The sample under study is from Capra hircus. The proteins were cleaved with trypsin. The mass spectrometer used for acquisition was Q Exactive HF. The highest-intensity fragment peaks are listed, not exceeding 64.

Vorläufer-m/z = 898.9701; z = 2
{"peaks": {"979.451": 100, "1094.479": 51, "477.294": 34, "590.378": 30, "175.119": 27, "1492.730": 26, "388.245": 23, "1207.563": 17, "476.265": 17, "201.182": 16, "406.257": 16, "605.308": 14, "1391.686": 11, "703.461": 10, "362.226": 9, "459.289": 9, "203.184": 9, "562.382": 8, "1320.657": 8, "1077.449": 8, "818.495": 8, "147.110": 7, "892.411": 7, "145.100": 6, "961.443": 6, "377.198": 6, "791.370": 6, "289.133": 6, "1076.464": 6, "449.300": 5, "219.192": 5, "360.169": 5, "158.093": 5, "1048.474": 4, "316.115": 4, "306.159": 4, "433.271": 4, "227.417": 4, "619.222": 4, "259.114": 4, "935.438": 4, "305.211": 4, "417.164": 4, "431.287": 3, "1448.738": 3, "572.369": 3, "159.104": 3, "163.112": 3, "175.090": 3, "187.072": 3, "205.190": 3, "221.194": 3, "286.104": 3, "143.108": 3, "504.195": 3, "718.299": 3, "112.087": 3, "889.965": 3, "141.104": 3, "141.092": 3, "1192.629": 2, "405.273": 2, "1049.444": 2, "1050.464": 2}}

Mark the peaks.
175.119 → y1
306.159 → y2
377.198 → y3
476.265 → y4
605.308 → y5
791.370 → y7
892.411 → y8
979.451 → y9
1094.479 → y10
1207.563 → y11
1320.657 → y12
1391.686 → y13
406.257 → b1
477.294 → b2
590.378 → b3
703.461 → b4
818.495 → b5
1192.629 → b9
158.093 → y1-NH3
289.133 → y2-NH3
360.169 → y3-NH3
961.443 → y9-H2O
1076.464 → y10-H2O
1077.449 → y10-NH3
459.289 → b2-H2O
572.369 → b3-H2O
449.300 → a2
562.382 → a3
889.965 → precursor-H2O++
187.072 → GE internal
316.115 → GEE internal
417.164 → TGEE internal
112.087 → imm R-NH3
305.211 → whole tag

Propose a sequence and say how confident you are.
  [iTRAQ8plex]-TALIN[Deamidated]STGEEVAMR - 99%

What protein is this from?
Prelamin-A/C (A0A8C2NHG0), residues 528 to 541; it is shared, with other genes numbering 5.

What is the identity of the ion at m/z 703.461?
The signal at m/z 703.461 corresponds to b4, namely the first 4 residues (TALI), charge 1+.

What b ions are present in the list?
b1, b2, b3, b4, b5 and b9.